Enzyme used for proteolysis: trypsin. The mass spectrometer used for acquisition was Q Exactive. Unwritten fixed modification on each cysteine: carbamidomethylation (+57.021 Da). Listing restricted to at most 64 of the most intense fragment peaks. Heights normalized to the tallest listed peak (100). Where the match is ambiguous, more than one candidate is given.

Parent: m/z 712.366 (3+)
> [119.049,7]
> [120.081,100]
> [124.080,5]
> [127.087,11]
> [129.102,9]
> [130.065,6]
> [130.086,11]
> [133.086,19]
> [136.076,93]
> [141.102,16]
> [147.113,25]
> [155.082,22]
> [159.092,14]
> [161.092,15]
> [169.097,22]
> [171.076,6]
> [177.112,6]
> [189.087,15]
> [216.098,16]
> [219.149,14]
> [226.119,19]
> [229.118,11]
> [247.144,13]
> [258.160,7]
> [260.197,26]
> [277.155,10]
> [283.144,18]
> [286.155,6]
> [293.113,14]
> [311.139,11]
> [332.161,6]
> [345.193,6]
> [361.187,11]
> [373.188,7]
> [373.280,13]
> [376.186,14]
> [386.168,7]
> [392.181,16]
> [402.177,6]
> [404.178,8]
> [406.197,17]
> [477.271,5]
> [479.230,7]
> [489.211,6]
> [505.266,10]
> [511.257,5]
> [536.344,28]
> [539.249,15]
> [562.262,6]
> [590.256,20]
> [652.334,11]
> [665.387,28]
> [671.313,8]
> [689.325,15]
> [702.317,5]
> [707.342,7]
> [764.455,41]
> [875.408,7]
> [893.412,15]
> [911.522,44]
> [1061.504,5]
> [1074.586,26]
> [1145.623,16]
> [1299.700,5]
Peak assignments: imm. F = 120.081, int(GP-CO) = 127.087, y1-H2O = 129.102, y1-NH3 = 130.086, imm. Y = 136.076, int(PA-CO) = 141.102, y1 = 147.113, int(GP) = 155.082, imm. W = 159.092, a2 = 161.092, int(PA) = 169.097, b2-H2O = 171.076, b2 = 189.087, int(SQ) = 216.098, int(VF-CO) = 219.149, int(GPA) = 226.119, int(VE) = 229.118, int(VF) = 247.144, int(WV-CO) = 258.160, y2 = 260.197, int(YL) = 277.155, int(YF-CO) = 283.144, int(WV) = 286.155, int(EY) = 293.113, int(YF) = 311.139, int(PAY) = 332.161, int(FGPA) = 373.188, y3 = 373.280, int(FVE) = 376.186, b4-H2O = 386.168, int(VEY) = 392.181, int(SQW) = 402.177, b4 = 404.178, int(EYL) = 406.197, int(PAYF) = 479.230, int(SSQW) = 489.211, int(VEYL) = 505.266, y4 = 536.344, int(YFVE) = 539.249, a5 = 562.262, b5 = 590.256, y5 = 665.387, b6-H2O = 671.313, b6 = 689.325, int(PAYFVE) = 707.342, y6 = 764.455, b8-H2O = 875.408, b8 = 893.412, y7 = 911.522, b10 = 1061.504, y8 = 1074.586, y9 = 1145.623, y11 = 1299.700
Shortlist: {"TSSQWVFGPAYFVEYLIK": "confident"}
Mods: none; Molecular formula: C105H147N21O27; Residues the ladder does not order: T1-S2, S3-Q4